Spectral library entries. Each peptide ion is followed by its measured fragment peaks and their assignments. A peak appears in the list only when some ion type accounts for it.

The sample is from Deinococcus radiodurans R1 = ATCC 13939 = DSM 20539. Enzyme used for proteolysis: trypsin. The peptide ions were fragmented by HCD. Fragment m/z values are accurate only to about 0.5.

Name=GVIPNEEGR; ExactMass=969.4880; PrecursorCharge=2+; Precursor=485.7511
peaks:
mz 129.16 intens 18 = a2
mz 175.10 intens 3 = y1
mz 232.16 intens 5 = y2
mz 270.22 intens 4 = b3
mz 351.28 intens 32 = y6^2
mz 361.24 intens 4 = y3
mz 407.77 intens 4 = y7^2
mz 490.25 intens 6 = y4
mz 604.37 intens 16 = y5
mz 605.29 intens 2 = y5 13C
mz 684.39 intens 4 = y6-NH3
mz 701.46 intens 100 = y6
mz 702.40 intens 12 = y6 13C
mz 814.56 intens 6 = y7
//
Confidence: high